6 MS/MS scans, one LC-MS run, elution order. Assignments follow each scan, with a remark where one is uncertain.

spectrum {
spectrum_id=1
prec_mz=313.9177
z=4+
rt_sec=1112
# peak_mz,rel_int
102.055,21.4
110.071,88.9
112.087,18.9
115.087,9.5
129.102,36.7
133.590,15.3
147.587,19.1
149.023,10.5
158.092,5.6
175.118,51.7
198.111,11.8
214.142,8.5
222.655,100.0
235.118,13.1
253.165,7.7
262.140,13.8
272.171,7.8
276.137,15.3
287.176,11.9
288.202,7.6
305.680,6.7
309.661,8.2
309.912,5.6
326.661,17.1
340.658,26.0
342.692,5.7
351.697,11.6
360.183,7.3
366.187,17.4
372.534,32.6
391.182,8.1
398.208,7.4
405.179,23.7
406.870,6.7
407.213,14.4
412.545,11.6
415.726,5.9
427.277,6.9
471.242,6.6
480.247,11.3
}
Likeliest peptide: HREQEELRR - 90%
Modified residues: none
Formula: C50H85N21O17
Share of listed intensity explained: 71%
Measured neutral mass: 1251.642 Da
Matched peaks: 102.055 E immonium; 110.071 H immonium; 112.087 R-NH3 immonium; 147.587 b2(2+); 158.092 y1-NH3; 175.118 y1; 214.142 y3-NH3(2+); 222.655 y3(2+); 276.137 b4(2+); 287.176 y4(2+); 309.661 prec-NH3(4+); 309.912 prec-NH3(4+) M+1; 340.658 b5(2+); 342.692 y5-H2O(2+); 351.697 y5(2+); 360.183 b8(3+); 372.534 y8(3+); 405.179 b6(2+); 407.213 y6-NH3(2+); 415.726 y6(2+); 427.277 y3-NH3; 471.242 y7-H2O(2+); 480.247 y7(2+)

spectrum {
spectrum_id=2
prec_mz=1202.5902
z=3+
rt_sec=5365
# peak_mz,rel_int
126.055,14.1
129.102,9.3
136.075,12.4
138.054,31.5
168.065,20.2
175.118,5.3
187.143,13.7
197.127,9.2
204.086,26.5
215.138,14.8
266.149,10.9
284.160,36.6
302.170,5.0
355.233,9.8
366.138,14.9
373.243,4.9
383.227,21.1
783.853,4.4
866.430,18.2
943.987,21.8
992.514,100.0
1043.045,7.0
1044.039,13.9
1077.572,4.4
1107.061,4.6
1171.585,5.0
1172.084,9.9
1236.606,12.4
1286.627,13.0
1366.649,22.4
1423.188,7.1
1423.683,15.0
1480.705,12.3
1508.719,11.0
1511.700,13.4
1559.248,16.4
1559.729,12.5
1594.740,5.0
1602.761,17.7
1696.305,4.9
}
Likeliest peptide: ITSVSTGNLC(+57.02)TEEQTPPPRPEAYPIPTQTYTR as its M+1 isotope - 90%
Modified residues: carbamidomethylation on C10
Formula: C156H246N42O54S
Share of listed intensity explained: 63%
Measured neutral mass: 3604.749 Da (M+1 peak)
Matched peaks: 136.075 Y immonium; 175.118 y1; 187.143 a2; 197.127 b2-H2O; 215.138 b2; 284.160 b3-H2O; 302.170 b3; 383.227 b4-H2O; 866.430 y7; 943.987 y16(2+); 992.514 y17(2+); 1043.045 y18(2+); 1107.061 y19(2+); 1171.585 y20(2+); 1172.084 y20(2+) M+1; 1286.627 y22(2+); 1366.649 y23(2+); 1423.188 y24(2+); 1423.683 y24(2+) M+1; 1508.719 y26(2+); 1559.248 y27(2+); 1602.761 y28(2+)

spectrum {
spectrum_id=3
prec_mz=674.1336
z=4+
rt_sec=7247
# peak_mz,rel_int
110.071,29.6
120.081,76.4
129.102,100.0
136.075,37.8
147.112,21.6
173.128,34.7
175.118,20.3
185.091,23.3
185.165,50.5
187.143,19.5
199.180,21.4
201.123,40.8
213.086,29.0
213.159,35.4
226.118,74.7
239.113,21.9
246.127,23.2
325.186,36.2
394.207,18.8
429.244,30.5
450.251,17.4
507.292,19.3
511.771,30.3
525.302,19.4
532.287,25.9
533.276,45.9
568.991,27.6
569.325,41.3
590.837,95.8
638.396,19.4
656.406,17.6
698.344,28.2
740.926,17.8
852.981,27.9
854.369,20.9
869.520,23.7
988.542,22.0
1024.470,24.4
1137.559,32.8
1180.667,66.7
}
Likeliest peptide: VKTPSFGISAPQVSIPDVNVNLKGPK as its M+1 isotope - 60%
Measured neutral mass: 2692.505 Da (M+1 peak)
Matched peaks: 120.081 F immonium; 129.102 y1-H2O; 147.112 y1; 325.186 int PQV; 450.251 b9-H2O(2+); 525.302 int PQVSI; 568.991 y16(3+); 569.325 y16(3+) M+1; 590.837 y11(2+); 656.406 y6; 852.981 y16(2+); 869.520 y8; 988.542 b10; 1180.667 y11

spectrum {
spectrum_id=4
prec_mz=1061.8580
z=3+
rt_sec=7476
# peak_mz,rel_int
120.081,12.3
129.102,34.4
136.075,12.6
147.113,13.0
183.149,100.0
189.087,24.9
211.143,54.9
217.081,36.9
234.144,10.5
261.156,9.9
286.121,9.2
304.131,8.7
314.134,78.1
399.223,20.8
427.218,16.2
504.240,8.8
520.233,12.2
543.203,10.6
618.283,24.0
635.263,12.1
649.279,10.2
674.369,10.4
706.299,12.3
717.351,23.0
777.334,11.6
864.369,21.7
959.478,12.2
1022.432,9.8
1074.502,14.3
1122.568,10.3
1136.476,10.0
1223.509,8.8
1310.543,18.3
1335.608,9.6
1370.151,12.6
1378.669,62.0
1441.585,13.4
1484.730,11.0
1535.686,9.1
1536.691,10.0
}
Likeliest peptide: SEPIPESNDGPVKVVVAENFDEIVNNENK as its M+1 isotope - 90%
Modified residues: none
Formula: C137H216N36O51
Share of listed intensity explained: 74%
Measured neutral mass: 3182.552 Da (M+1 peak)
Matched peaks: 120.081 F immonium; 129.102 y1-H2O; 147.113 y1; 183.149 int PI-CO; 189.087 a2; 211.143 int PI; 217.081 b2; 261.156 y2; 314.134 b3; 399.223 a4; 427.218 b4; 504.240 y4; 543.203 int PESND; 618.283 y5; 717.351 y6; 959.478 y8; 1074.502 y9; 1335.608 y11; 1370.151 y25-NH3(2+); 1378.669 y25(2+); 1535.686 y13; 1536.691 y13 M+1

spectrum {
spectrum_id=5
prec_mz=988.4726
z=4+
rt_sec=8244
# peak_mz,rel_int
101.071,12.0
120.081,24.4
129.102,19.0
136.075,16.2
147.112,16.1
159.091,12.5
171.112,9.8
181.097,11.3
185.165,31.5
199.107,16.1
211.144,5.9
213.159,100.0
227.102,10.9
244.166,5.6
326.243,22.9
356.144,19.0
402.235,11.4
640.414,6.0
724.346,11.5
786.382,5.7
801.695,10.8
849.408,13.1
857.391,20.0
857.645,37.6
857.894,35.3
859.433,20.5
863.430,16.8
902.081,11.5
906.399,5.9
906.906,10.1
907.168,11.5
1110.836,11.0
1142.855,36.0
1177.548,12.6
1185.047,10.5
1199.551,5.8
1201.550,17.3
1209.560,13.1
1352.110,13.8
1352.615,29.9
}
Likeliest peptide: VLLPTPPC(+57.02)GALQ(+0.98)PGFPLQHDGERDPFTC(+57.02)PGFASQDK - 30%; VLLPTPPC(+57.02)GALQPGFPLQHDGERDPFTC(+57.02)PGFASQDK as its M+1 isotope - 25%
A deamidated peptide is hard to tell from a heavier isotope of the unmodified one.
Measured neutral mass: 3949.861 Da
Matched peaks for the first candidate: 101.071 Q immonium; 120.081 F immonium; 129.102 y1-H2O; 147.112 y1; 185.165 a2; 213.159 b2; 326.243 b3; 849.408 y8; 906.399 y16(2+); 906.906 y16(2+) M+1; 907.168 y33(4+); 1110.836 y30(3+); 1201.550 y21(2+); 1352.110 y24(2+); 1352.615 y24(2+) M+1

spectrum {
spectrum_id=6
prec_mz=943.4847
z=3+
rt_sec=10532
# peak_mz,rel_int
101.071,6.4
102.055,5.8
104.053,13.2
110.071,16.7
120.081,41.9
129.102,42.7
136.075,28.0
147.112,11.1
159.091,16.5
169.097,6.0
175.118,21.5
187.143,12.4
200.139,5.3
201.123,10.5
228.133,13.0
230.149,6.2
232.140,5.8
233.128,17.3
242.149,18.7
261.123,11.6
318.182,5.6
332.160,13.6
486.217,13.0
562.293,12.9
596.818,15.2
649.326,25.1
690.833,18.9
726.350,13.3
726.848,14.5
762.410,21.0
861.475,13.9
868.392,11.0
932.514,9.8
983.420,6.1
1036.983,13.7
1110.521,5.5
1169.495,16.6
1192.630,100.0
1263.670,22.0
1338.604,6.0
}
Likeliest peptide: NLNPHSTMDSILGALAPYAVLSSSNVR as its M+1 isotope - 90%
Modified residues: none
Formula: C122H199N35O40S
Share of listed intensity explained: 66%
Measured neutral mass: 2827.432 Da (M+1 peak)
Matched peaks: 104.053 M immonium; 110.071 H immonium; 136.075 Y immonium; 169.097 int AP; 175.118 y1; 200.139 a2; 201.123 int SI; 228.133 b2; 233.128 int PY-CO; 242.149 int LGA; 261.123 int PY; 332.160 b6(2+); 562.293 y5; 596.818 y11(2+); 649.326 y6; 690.833 b13(2+); 726.350 b14(2+); 726.848 b14(2+) M+1; 762.410 y7; 861.475 y8; 932.514 y9; 1192.630 y11; 1263.670 y12

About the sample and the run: Organism(s): Homo sapiens. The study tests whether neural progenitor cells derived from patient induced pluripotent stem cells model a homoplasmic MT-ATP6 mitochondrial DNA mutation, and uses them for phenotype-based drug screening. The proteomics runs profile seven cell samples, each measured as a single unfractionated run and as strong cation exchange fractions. Protein digestion was performed with trypsin. Spectra were acquired by HCD fragmentation.